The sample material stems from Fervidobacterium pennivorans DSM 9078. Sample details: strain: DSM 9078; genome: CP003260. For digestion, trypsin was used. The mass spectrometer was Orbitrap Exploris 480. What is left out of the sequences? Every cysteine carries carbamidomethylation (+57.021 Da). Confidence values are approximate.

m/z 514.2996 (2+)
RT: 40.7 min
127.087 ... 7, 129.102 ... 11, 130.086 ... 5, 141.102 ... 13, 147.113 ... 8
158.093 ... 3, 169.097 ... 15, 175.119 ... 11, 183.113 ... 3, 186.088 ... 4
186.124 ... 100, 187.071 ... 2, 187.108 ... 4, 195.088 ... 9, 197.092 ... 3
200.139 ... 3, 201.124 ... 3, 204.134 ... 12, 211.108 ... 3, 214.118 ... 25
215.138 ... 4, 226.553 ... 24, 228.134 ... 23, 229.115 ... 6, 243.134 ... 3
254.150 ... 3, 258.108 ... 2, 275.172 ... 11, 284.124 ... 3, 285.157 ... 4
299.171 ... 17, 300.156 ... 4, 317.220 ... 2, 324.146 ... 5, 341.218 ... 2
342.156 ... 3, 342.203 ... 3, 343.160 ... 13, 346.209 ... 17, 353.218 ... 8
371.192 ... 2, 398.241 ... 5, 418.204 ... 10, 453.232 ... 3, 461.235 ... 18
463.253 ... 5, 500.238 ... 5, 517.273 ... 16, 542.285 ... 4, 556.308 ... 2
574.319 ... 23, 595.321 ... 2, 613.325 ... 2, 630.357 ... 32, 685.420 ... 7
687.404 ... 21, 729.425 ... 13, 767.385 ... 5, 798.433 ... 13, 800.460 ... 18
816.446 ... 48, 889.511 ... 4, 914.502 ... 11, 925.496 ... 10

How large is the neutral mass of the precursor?
1026.585 Da, where the mass equals 2 times (m/z − 1.00728).

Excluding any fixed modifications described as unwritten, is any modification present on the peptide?
No, nothing to report.

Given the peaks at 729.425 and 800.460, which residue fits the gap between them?
Delta = 71.035; match: alanine (A) (residue mass 71.037).

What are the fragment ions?
175.119 (y1 +R); 418.204 (y4 +GAD); 517.273 (y5 +V); 630.357 (y6 +I); 729.425 (y7 +V); 800.460 (y8 +A); 914.502 (y9 +N); 228.134 (b2 +IN); 299.171 (b3 +A); 398.241 (b4 +V); 158.093 (y1-NH3); 613.325 (y6-NH3); 211.108 (b2-NH3); 200.139 (a2); 285.157 (int NAV); 341.218 (int IVGA)

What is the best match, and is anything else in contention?
INAVIVGADR
Confidence: high
Looks chimeric with: NVEIIDAAGK (2+, m/z 515.28): 147.113 (y1); 204.134 (y2); 214.118 (b2); 275.172 (y3); 343.160 (b3); 346.209 (y4); 461.235 (y5); 574.319 (y6); 687.404 (y7); 816.446 (y8)